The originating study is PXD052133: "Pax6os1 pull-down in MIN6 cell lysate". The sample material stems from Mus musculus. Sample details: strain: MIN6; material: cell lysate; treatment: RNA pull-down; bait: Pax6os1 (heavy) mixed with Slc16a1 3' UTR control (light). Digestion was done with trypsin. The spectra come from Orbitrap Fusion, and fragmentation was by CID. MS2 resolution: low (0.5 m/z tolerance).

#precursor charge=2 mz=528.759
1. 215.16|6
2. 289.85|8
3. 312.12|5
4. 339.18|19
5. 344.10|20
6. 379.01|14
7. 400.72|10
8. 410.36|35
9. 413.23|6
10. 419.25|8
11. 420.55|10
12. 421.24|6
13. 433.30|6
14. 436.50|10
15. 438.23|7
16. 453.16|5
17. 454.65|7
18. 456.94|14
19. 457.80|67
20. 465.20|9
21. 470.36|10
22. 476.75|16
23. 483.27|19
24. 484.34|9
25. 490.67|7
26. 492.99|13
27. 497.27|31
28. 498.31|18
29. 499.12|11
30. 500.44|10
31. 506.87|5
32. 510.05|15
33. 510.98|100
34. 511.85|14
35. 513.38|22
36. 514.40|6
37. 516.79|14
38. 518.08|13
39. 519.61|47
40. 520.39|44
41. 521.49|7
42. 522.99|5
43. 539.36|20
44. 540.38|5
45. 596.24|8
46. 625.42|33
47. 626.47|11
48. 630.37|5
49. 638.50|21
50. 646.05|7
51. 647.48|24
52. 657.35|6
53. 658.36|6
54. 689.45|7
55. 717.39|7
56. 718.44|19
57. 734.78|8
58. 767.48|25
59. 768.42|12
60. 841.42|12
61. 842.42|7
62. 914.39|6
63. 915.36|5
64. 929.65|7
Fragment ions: 457.80 y8++; 519.61 prec-H2O++; 410.36 y4; 767.48 y7; 647.48 b6; 638.50 y6; 539.36 y5; 718.44 b7; 339.18 y3; 768.42 y7 M+1; 419.25 b4; 540.38 y5 M+1; 630.37 b6-NH3
Shortlist:
1. AAM(ox)EVEAPSK(+8) (very strong, 99%)
Modifications: oxidation on M3 and a heavy SILAC label on K10; Calculated mass: 1055.5049 Da; Explained intensity: 32%; Bond coverage: 6 of 9; Precursor neutral mass: 1055.503 Da; Residues whose order the peaks leave open: P8-K10